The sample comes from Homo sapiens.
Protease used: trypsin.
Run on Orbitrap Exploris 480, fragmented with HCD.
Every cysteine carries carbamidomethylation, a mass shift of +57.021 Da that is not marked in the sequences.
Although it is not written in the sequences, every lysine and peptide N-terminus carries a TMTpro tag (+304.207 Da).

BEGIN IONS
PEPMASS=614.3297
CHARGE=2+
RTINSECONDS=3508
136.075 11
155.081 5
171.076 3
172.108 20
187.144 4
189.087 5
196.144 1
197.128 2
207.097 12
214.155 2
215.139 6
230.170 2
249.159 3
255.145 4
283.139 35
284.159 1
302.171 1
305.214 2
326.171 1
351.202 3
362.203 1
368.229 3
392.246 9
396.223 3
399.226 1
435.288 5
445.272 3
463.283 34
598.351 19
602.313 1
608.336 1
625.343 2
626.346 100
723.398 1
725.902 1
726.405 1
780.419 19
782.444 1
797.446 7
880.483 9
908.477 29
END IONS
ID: SAYPGQITS
Confidence: confident
Not ruled out: none in contention
Modifications: only the fixed ones; Precursor error: -1.6 ppm; Matched intensity: 85%; Protein's organism: Bos taurus; Precursor neutral mass: 1226.645 Da; Specificity: one end was not made by the enzyme; Residues whose order the peaks leave open: T8-S9
Fragment ions: 136.08 -> imm Y | 155.08 -> internal-PG | 187.14 -> internal-IT-CO | 189.09 -> y2-H2O+ | 197.13 -> internal-IT-H2O | 207.10 -> y2+ | 215.14 -> internal-IT | 283.14 -> internal-PGQ | 302.17 -> y3-H2O+ | 305.21 -> whole tag | 392.25 -> b1+ | 396.22 -> internal-PGQI | 435.29 -> a2+ | 445.27 -> b2-H2O+ | 463.28 -> b2+ | 598.35 -> a3+ | 602.31 -> y6+ | 608.34 -> b3-H2O+ | 626.35 -> b3+ | 723.40 -> b4+ | 780.42 -> b5+ | 880.48 -> a6+ | 908.48 -> b6+